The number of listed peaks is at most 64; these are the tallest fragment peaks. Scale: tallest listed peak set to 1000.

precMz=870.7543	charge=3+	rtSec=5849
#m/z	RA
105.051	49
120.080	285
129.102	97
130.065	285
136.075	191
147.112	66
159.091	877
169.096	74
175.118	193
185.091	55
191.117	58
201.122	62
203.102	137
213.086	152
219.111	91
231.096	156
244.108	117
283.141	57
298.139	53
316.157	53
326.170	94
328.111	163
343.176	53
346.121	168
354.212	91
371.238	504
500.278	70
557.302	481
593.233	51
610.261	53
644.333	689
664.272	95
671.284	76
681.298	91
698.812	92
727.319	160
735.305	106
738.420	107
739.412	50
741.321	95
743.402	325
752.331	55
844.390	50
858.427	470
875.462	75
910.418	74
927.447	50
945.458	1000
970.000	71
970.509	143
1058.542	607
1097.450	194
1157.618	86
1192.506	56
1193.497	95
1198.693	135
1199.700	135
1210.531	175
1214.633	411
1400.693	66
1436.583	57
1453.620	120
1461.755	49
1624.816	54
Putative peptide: FAYNNAATEDLWGVLSDVSGEPVR
Match probability: 99%
Not ruled out: none close
Elemental formula: C116H172N30O39 | Precursor error: +0.5 ppm | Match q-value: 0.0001 | Species: Marchantia polymorpha
Ions assigned:
| m/z | ion |
|---|---|
| 120.080 | imm F |
| 136.075 | imm Y |
| 159.091 | imm W |
| 175.118 | y1 |
| 191.117 | a2 |
| 201.122 | internal LS |
| 203.102 | internal TE-CO |
| 213.086 | internal TE-H2O |
| 219.111 | b2 |
| 231.096 | internal TE |
| 244.108 | internal WG |
| 326.170 | internal EPV |
| 328.111 | internal TED-H2O |
| 343.176 | internal WGV |
| 346.121 | internal TED |
| 354.212 | y3-NH3 |
| 371.238 | y3 |
| 500.278 | y4 |
| 557.302 | y5 |
| 593.233 | b5-NH3 |
| 610.261 | b5 |
| 644.333 | y6 |
| 664.272 | b6-NH3 |
| 681.298 | b6 |
| 735.305 | b7-NH3 |
| 743.402 | y7 |
| 752.331 | b7 |
| 858.427 | y8 |
| 927.447 | y9-H2O |
| 945.458 | y9 |
| 1058.542 | y10 |
| 1097.450 | b10 |
| 1157.618 | y11 |
| 1193.497 | b11-NH3 |
| 1210.531 | b11 |
| 1214.633 | y12 |
| 1453.620 | b13 |

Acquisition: The sample comes from Marchantia polymorpha. Recorded for this sample: run type: fraction series; material: thallus with rhizoids; pooled conditions: Tak-1, Tak-2, Mpfer-1, Mpmri-1; extract: strong cation exchange fractionation; fraction: SCX fraction 7. enzyme=trypsin. Peptides were fragmented with HCD and the spectra were recorded on Q Exactive Plus.